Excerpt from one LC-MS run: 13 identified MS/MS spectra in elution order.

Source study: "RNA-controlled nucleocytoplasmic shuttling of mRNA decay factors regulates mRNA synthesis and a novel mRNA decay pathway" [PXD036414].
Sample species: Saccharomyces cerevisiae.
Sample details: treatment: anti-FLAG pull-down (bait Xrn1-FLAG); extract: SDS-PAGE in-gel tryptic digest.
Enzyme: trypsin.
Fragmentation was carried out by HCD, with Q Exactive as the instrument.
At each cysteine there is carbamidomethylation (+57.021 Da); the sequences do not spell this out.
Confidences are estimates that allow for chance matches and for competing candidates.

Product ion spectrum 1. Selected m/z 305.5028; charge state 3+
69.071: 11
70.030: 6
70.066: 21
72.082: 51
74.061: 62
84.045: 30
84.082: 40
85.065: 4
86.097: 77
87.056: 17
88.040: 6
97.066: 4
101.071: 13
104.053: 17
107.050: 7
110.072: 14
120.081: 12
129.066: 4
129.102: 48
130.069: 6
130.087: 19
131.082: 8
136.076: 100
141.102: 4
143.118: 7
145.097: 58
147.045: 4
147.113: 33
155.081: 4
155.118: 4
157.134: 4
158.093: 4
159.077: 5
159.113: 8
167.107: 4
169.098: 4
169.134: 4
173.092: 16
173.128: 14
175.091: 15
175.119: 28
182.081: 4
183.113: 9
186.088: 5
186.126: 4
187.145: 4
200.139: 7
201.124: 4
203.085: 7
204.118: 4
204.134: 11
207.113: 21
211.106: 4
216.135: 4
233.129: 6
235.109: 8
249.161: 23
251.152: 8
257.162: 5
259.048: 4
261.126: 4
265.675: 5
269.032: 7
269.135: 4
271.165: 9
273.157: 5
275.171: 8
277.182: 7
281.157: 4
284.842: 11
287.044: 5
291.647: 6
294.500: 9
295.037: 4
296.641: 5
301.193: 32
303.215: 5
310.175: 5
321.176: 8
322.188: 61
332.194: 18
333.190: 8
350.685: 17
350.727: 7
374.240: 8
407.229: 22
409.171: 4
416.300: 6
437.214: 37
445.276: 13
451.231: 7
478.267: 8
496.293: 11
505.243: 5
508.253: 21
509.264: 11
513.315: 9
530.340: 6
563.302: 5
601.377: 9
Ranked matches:
1) TLHELSSK (95%)
Monoisotopic mass: 913.4869 Da
Share of listed intensity explained: 28%
Neutral mass: 913.487 Da
Order not fixed by the main ion series: E4-L5
Assignments: y1++ 74.061, E-H2O immonium 84.045, K-NH3 immonium 84.082, L/I immonium 86.097, H immonium 110.072, y1-H2O 129.102, y1-NH3 130.087, y1 147.113, a2 187.145, y2-H2O 216.135, y3 321.176, y6++ 350.685, y7++ 407.229, y5 563.302

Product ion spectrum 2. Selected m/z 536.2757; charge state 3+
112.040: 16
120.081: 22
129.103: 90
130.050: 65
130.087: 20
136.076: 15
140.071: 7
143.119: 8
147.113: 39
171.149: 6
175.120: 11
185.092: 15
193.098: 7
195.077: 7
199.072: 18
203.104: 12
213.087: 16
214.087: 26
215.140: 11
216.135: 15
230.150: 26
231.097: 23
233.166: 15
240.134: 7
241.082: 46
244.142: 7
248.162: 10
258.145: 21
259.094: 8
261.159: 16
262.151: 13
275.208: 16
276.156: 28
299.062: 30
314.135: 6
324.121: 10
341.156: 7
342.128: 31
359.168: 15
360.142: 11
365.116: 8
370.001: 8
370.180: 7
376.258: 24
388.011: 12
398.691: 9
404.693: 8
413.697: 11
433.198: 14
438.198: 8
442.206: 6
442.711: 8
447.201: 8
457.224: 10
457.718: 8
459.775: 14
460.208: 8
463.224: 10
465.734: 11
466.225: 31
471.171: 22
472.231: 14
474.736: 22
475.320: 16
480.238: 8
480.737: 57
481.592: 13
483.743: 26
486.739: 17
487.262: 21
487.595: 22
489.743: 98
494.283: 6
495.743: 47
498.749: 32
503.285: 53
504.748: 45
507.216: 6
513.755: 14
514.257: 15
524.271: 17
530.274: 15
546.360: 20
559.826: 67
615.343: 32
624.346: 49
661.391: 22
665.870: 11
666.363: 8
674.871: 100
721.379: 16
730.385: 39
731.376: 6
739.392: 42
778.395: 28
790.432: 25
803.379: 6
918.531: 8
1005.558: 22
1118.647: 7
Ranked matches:
1) [Acetyl]-SETELSKEDAVTKK (99%)
Monoisotopic mass: 1605.8097 Da
Share of listed intensity explained: 49%
Neutral mass: 1605.805 Da
Order not fixed by the main ion series: none
Assignments: y1-H2O 129.103, b1 130.050, y1-NH3 130.087, y1 147.113, internal SK 216.135, internal TK 230.150, a2 231.097, internal KE-H2O 240.134, b2-H2O 241.082, internal KE 258.145, b2 259.094, y2 275.208, b3-H2O 342.128, b3 360.142, y3 376.258, y8++ 459.775, internal SKED 460.208, b4-H2O 471.171, y4 475.320, y9-H2O++ 494.283, y9++ 503.285, precursor-H2O+++ 530.274, y5 546.360, y10++ 559.826, y11-H2O++ 615.343, y11++ 624.346, y6 661.391, y12-H2O++ 665.870, y12-NH3++ 666.363, y12++ 674.871, y13-H2O++ 730.385, y13++ 739.392, y7 790.432, y8 918.531, y9 1005.558, y10 1118.647

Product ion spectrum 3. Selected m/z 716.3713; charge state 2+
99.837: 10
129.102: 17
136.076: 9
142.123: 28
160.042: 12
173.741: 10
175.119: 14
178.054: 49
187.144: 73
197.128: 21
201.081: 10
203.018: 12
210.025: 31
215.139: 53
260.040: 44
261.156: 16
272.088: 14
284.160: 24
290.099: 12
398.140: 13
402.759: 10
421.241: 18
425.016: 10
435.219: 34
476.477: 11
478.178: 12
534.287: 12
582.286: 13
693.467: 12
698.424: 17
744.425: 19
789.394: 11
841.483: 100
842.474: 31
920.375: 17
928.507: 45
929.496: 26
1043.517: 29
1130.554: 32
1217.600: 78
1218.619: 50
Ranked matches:
1) ITSSDSPPIVSSNK (99%)
Monoisotopic mass: 1430.7253 Da
Share of listed intensity explained: 51%
Neutral mass: 1430.728 Da
Order not fixed by the main ion series: I1-T2, S3-D5, P8-I9, N13-K14
Assignments: y1-H2O 129.102, a2 187.144, b2-H2O 197.128, b2 215.139, y2 261.156, internal SSD-H2O 272.088, b3-H2O 284.160, internal SSD 290.099, y8++ 421.241, y4 435.219, y5 534.287, y7 744.425, y8 841.483, y9 928.507, y12 1217.600

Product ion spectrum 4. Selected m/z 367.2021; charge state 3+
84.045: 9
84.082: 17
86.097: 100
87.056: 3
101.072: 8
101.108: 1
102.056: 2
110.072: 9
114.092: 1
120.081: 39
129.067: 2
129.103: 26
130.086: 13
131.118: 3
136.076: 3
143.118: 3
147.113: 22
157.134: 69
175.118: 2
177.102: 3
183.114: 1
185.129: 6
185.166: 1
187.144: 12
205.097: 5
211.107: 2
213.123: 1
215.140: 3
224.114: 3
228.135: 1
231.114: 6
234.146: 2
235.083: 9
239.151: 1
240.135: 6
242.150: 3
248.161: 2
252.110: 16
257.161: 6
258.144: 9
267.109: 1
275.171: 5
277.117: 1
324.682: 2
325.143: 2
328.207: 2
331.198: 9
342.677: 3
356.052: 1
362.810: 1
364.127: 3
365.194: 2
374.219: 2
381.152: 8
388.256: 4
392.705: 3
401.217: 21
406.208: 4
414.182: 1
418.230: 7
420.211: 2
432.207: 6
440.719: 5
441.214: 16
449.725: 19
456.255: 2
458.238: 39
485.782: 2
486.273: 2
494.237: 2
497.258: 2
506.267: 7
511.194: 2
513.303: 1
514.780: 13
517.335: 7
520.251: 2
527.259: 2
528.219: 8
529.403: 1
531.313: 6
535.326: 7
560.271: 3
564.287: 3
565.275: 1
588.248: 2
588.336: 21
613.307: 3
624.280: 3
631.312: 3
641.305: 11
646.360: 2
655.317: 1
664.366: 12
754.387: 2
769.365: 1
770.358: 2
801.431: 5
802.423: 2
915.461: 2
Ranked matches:
1) AINHEFLQK (99%)
Monoisotopic mass: 1098.5822 Da
Share of listed intensity explained: 71%
Neutral mass: 1098.584 Da
Order not fixed by the main ion series: none
Assignments: E-H2O immonium 84.045, K-NH3 immonium 84.082, L/I immonium 86.097, N immonium 87.056, Q immonium 101.072, K immonium 101.108, E immonium 102.056, H immonium 110.072, F immonium 120.081, y1-H2O 129.103, y1-NH3 130.086, y1 147.113, a2 157.134, b2 185.129, internal NH-CO 224.114, internal IN 228.135, internal LQ 242.150, internal NH 252.110, y2-H2O 257.161, y2-NH3 258.144, internal HE 267.109, y2 275.171, internal EF 277.117, internal INH 365.194, internal NHE 381.152, y3 388.256, y6-NH3++ 392.705, y6++ 401.217, y7-NH3++ 449.725, y7++ 458.238, internal INHE 494.237, y8-NH3++ 506.267, y8++ 514.780, internal HEFL 527.259, internal NHEF 528.219, y4 535.326, b5 565.275, y5-H2O 646.360, y5 664.366, y6 801.431, y7 915.461

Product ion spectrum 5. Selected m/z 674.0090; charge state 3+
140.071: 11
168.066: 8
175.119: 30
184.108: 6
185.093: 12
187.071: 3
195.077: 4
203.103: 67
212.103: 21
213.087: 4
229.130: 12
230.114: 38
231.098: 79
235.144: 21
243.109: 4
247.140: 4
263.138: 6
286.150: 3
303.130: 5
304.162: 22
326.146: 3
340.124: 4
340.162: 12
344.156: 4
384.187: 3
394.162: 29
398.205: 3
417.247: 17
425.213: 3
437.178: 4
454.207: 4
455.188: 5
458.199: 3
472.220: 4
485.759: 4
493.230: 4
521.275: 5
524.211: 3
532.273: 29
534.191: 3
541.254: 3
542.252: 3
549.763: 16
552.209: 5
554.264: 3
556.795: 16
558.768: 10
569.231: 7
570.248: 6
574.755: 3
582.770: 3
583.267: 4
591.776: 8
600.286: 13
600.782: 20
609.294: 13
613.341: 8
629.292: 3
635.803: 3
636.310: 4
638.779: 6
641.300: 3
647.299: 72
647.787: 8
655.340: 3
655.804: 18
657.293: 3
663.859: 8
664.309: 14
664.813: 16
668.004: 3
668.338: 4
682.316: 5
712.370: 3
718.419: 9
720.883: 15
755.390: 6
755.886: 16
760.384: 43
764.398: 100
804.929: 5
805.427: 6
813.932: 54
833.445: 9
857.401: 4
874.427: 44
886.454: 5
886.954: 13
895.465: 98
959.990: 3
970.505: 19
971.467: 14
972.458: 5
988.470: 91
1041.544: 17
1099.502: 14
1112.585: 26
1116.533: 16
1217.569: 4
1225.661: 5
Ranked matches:
1) TEYVSNTIAAHDNTSLKR (99%)
Monoisotopic mass: 2019.0021 Da
Share of listed intensity explained: 48%
Neutral mass: 2019.005 Da
Order not fixed by the main ion series: N13-K17
Assignments: y1 175.119, a2 203.103, b2-H2O 213.087, b2 231.098, internal YV-CO 235.144, internal YV 263.138, internal SNT 303.130, b3 394.162, y8++ 485.759, b4 493.230, y9++ 521.275, y10++ 556.795, y11++ 613.341, y12++ 663.859, precursor-H2O+++ 668.004, precursor-NH3+++ 668.338, y13-NH3++ 712.370, y6 718.419, y13++ 720.883, y14-H2O++ 755.390, y14-NH3++ 755.886, y14++ 764.398, y15-H2O++ 804.929, y15-H2O++ M+1 805.427, y15++ 813.932, y7 833.445, y16-H2O++ 886.454, y16-NH3++ 886.954, y16++ 895.465, y17++ 959.990, y8 970.505, y9 1041.544, y10 1112.585, y11 1225.661

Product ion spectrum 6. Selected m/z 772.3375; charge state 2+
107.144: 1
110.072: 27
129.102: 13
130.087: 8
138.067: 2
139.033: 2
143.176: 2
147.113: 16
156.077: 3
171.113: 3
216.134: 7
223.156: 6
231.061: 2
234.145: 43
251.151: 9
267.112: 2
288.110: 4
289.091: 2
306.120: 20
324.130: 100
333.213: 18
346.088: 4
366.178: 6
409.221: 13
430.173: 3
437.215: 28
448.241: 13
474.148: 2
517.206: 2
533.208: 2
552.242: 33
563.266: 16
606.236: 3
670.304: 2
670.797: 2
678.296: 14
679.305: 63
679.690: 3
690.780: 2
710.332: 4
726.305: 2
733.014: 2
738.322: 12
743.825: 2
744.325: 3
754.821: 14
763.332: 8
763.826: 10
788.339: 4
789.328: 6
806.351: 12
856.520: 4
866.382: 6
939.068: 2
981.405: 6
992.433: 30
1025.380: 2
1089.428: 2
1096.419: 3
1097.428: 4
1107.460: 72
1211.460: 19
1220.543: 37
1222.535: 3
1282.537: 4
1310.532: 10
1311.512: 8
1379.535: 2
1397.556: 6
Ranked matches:
1) GEHIDWQDDDVSK (99%)
Monoisotopic mass: 1542.6587 Da
Share of listed intensity explained: 90%
Neutral mass: 1542.660 Da
Order not fixed by the main ion series: none
Assignments: H immonium 110.072, y1-H2O 129.102, y1-NH3 130.087, y1 147.113, y2-H2O 216.134, internal HI-CO 223.156, internal DD 231.061, y2 234.145, internal HI 251.151, b3-H2O 306.120, b3 324.130, y3 333.213, internal DDD 346.088, internal HID 366.178, a4 409.221, internal DWQ 430.173, b4 437.215, y4 448.241, internal QDDD 474.148, b5 552.242, y5 563.266, b10++ 606.236, y11-H2O++ 670.304, y11-NH3++ 670.797, y6 678.296, y11++ 679.305, b6 738.322, y12++ 743.825, y12++ M+1 744.325, precursor-H2O++ 763.332, precursor-NH3++ 763.826, y7-H2O 788.339, y7-NH3 789.328, y7 806.351, b7 866.382, b8 981.405, y8 992.433, y9 1107.460, b10 1211.460, y10 1220.543, a11 1282.537, b11 1310.532, b12-H2O 1379.535, b12 1397.556

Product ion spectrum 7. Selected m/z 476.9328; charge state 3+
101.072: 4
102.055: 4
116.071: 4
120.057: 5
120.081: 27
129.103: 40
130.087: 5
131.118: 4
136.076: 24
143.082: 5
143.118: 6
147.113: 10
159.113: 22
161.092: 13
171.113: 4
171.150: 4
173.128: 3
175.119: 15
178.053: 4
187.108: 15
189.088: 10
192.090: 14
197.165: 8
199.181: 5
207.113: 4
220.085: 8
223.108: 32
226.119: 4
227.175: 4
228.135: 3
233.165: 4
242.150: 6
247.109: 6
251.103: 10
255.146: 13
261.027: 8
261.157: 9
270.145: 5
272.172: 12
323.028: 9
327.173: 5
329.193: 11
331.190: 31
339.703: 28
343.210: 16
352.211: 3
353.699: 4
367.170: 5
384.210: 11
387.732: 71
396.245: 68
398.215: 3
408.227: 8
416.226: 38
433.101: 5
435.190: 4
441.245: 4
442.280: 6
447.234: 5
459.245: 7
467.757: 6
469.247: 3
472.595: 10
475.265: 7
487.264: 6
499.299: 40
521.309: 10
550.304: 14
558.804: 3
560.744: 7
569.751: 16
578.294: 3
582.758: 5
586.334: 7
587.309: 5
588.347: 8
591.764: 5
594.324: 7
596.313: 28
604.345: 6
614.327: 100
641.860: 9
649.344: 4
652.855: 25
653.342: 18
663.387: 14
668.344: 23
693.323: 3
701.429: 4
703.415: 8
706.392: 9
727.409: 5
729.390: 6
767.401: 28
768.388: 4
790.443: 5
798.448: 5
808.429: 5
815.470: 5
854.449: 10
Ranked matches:
1) IQASDVNIIGKDR (99%)
Monoisotopic mass: 1427.7732 Da
Share of listed intensity explained: 8%
Neutral mass: 1427.777 Da
Order not fixed by the main ion series: I1-Q2, S4-V6, G10-D12
Assignments: Q immonium 101.072, y1 175.119, b2 242.150, y4 475.265, y10++ 558.804, y5 588.347, y11++ 594.324, b6-H2O 596.313, y12-H2O++ 649.344, y6 701.429, y7-NH3 798.448, y7 815.470

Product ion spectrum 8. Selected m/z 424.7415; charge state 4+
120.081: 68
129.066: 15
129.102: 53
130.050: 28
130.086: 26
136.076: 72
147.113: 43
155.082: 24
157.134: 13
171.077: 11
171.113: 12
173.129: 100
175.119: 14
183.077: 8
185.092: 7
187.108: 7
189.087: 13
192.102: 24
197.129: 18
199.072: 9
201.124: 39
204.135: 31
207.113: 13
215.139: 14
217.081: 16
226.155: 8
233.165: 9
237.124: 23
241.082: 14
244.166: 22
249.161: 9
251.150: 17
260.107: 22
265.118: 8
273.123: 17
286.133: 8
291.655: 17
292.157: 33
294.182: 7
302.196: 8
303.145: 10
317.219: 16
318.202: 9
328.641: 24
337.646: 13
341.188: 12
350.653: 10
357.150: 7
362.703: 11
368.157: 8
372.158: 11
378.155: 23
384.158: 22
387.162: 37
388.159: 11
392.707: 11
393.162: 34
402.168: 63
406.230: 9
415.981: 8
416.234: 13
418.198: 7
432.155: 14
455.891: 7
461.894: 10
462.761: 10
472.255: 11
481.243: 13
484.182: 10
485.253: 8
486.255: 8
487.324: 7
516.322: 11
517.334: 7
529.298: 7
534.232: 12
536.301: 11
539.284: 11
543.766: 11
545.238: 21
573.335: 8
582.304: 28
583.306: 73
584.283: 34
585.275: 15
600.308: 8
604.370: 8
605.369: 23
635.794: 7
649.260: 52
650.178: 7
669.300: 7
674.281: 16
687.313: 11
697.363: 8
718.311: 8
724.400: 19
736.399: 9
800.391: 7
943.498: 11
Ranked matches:
1) KKPSPSFSITEHIPK (90%)
Monoisotopic mass: 1694.9356 Da
Share of listed intensity explained: 15%
Neutral mass: 1694.937 Da
Order not fixed by the main ion series: P3-S6, S8-I9, T10-I13
Assignments: F immonium 120.081, b2++ 129.102, y1-NH3 130.086, y1 147.113, y2-H2O 226.155, y2 244.166, y6++ 362.703, y8++ 462.761, y9++ 536.301, y6 724.400

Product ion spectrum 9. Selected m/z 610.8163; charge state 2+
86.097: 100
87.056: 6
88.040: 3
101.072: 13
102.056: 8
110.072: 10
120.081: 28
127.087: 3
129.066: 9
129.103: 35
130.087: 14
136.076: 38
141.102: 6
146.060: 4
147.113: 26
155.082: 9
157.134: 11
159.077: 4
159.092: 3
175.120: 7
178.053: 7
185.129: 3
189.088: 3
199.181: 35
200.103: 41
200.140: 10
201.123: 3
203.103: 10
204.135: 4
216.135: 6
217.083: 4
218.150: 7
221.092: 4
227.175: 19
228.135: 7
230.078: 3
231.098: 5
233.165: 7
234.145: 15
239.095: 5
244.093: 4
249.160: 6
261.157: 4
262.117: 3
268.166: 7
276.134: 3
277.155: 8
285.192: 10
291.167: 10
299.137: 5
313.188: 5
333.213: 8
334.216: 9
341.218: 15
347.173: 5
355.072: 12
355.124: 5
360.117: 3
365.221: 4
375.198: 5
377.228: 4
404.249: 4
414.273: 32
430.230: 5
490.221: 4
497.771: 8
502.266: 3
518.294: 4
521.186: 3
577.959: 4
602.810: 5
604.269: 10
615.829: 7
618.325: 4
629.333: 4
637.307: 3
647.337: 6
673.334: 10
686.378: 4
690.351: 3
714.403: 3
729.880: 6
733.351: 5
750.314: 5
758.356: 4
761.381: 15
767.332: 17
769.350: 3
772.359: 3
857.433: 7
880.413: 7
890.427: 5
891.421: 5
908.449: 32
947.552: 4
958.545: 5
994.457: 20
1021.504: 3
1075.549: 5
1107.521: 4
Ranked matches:
1) LLNLYNDNNK (99%)
Monoisotopic mass: 1219.6197 Da
Share of listed intensity explained: 38%
Neutral mass: 1219.618 Da
Order not fixed by the main ion series: none
Assignments: L/I immonium 86.097, N immonium 87.056, D immonium 88.040, y1-H2O 129.103, y1-NH3 130.087, Y immonium 136.076, y1 147.113, a2 199.181, b2 227.175, y2 261.157, b3 341.218, y3 375.198, y4 490.221, y5 604.269, y6-NH3 750.314, y6 767.332, y7 880.413, y8 994.457

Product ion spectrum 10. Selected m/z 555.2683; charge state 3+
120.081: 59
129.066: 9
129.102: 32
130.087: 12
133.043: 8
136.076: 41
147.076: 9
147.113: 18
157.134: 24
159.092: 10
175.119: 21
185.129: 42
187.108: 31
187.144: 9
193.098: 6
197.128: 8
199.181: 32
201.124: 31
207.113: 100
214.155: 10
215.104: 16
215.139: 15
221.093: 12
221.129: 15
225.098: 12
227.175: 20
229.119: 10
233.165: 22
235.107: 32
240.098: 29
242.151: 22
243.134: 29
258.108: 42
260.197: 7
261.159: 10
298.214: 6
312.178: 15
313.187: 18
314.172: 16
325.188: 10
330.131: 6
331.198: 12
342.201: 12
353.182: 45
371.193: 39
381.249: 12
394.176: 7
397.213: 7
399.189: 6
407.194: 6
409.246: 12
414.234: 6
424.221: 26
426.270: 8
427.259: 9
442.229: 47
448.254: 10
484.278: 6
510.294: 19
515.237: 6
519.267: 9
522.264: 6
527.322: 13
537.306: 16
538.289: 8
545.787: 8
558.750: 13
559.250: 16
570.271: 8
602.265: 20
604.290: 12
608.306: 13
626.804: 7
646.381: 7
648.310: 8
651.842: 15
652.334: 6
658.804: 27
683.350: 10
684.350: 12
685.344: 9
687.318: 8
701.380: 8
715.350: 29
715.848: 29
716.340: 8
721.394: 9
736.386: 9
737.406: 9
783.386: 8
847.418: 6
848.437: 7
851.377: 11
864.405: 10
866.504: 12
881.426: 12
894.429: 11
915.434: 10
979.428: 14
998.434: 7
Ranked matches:
1) SFLLSHDIM[Oxidation]YEHR (99%)
Monoisotopic mass: 1662.7824 Da
Share of listed intensity explained: 29%
Neutral mass: 1662.783 Da
Order not fixed by the main ion series: S1-F2, I8-M9, Y10-E11
Assignments: F immonium 120.081, Y immonium 136.076, y1 175.119, a2 207.113, b2 235.107, y2 312.178, y8++ 558.750, y8++ M+1 559.250, y9++ 602.265, y4 604.290, y10-CH4SO++ 626.804, y10++ 658.804, y11-CH4SO++ 683.350, y5-CH4SO 687.318, y11++ 715.350, y11++ M+1 715.848, y6 864.405, y7-CH4SO 915.434, y7 979.428

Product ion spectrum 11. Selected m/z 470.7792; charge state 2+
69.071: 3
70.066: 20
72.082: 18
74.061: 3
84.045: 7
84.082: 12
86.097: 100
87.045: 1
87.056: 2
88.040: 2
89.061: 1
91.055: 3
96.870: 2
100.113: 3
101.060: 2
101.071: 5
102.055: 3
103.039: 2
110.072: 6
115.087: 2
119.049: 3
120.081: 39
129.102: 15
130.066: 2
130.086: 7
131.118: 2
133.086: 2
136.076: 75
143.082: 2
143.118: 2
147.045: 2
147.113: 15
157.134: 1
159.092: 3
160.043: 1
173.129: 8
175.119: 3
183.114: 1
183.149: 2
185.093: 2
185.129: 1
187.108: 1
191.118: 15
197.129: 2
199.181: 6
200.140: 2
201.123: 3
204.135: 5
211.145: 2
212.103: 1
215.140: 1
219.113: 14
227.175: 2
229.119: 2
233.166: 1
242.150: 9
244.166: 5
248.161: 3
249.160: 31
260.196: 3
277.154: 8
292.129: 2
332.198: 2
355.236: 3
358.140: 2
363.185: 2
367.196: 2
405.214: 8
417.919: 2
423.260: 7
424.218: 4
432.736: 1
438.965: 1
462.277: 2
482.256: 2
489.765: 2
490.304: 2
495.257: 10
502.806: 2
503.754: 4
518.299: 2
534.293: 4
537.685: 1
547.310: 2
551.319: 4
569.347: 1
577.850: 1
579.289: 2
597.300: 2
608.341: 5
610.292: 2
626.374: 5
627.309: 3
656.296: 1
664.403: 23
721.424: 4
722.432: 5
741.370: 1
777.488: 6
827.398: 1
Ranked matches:
1) YLIQYIK (99%)
Monoisotopic mass: 939.5430 Da
Share of listed intensity explained: 56%
Neutral mass: 939.544 Da
Order not fixed by the main ion series: none
Assignments: Q-NH3 immonium 84.045, K-NH3 immonium 84.082, L/I immonium 86.097, Q immonium 101.071, y1-H2O 129.102, y1-NH3 130.086, Y immonium 136.076, y1 147.113, internal LI-CO 199.181, internal LI 227.175, internal IQ 242.150, a2 249.160, y2 260.196, b2 277.154, internal QY 292.129, internal LIQ 355.236, internal IQY 405.214, y3 423.260, a4 490.304, b4 518.299, y4-NH3 534.293, y4 551.319, y5 664.403, y6 777.488

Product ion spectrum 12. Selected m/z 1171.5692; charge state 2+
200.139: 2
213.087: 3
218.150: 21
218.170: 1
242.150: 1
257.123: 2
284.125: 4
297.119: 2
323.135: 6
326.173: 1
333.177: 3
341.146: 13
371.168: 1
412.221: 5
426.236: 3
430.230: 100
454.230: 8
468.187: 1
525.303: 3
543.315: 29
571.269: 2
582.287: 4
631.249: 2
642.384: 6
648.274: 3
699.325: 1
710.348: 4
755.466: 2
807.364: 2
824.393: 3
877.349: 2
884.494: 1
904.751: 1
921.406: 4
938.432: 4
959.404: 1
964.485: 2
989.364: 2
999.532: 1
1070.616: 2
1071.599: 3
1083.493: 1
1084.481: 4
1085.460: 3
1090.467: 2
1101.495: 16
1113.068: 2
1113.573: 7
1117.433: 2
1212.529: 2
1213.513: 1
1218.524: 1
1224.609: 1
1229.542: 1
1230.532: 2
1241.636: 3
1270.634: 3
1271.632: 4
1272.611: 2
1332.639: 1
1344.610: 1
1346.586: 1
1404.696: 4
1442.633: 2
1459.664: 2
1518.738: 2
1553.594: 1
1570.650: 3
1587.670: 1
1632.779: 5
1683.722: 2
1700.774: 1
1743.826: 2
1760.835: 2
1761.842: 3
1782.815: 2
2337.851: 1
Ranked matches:
1) [Gln->pyro-Glu]-QTQLQQNNYQNDELVIPDAK (99%)
Monoisotopic mass: 2341.1186 Da
Share of listed intensity explained: 84%
Neutral mass: 2341.124 Da
Order not fixed by the main ion series: Q1-T2, A19-K20
Assignments: y2-H2O 200.139, b2 213.087, y2 218.150, internal QL 242.150, internal QQ 257.123, internal PDA 284.125, b3-H2O 323.135, internal IPD 326.173, y3 333.177, b3 341.146, internal QQN 371.168, y4-H2O 412.221, a4 426.236, y4 430.230, b4 454.230, y5-H2O 525.303, y5 543.315, b5 582.287, y6 642.384, b6 710.348, y7 755.466, b7-NH3 807.364, b7 824.393, y8 884.494, b8-NH3 921.406, b8 938.432, y9 999.532, b9-H2O 1083.493, b9-NH3 1084.481, b9 1101.495, y10 1113.573, b10-NH3 1212.529, y11-NH3 1224.609, b10 1229.542, y11 1241.636, y12 1404.696, y13 1518.738, b13-NH3 1570.650, b13 1587.670, y14 1632.779, b14-NH3 1683.722, b14 1700.774, y15-NH3 1743.826, y15 1760.835, y15 M+1 1761.842, b15-NH3 1782.815

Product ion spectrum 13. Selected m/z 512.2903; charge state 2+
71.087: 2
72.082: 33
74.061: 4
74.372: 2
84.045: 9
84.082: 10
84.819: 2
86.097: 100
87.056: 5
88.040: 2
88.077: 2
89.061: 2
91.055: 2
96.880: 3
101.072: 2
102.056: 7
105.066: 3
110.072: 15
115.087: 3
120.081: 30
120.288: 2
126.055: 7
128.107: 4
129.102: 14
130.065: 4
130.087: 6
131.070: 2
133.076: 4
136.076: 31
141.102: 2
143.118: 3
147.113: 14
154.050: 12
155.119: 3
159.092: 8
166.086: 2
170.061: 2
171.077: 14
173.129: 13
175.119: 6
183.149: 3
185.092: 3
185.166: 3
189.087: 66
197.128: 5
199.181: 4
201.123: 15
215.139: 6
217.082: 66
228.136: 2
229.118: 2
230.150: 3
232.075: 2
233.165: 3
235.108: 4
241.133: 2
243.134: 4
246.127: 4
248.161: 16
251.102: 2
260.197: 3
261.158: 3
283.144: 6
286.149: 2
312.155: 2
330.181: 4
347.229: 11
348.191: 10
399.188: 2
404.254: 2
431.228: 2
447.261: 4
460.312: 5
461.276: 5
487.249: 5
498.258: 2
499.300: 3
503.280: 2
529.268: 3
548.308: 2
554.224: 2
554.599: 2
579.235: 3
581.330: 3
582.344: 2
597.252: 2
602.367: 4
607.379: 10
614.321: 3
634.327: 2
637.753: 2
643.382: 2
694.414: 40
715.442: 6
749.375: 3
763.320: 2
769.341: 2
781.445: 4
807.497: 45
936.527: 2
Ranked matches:
1) SELSFLVTK (99%)
Monoisotopic mass: 1022.5648 Da
Share of listed intensity explained: 69%
Neutral mass: 1022.566 Da
Order not fixed by the main ion series: S1-E2
Assignments: V immonium 72.082, T immonium 74.061, E-H2O immonium 84.045, K-NH3 immonium 84.082, L/I immonium 86.097, E immonium 102.056, F immonium 120.081, y1-H2O 129.102, y1-NH3 130.087, y1 147.113, internal LS-CO 173.129, a2 189.087, internal LS 201.123, internal EL-CO 215.139, b2 217.082, y2-H2O 230.150, internal FL-CO 233.165, internal SF 235.108, internal EL 243.134, y2 248.161, internal FL 261.158, b3-H2O 312.155, internal LSF-H2O 330.181, y3 347.229, internal LSF 348.191, b4-H2O 399.188, y7++ 404.254, internal SFLV 447.261, y4 460.312, internal LSFL 461.276, precursor-H2O++ 503.280, y5 607.379, y6 694.414, y7 807.497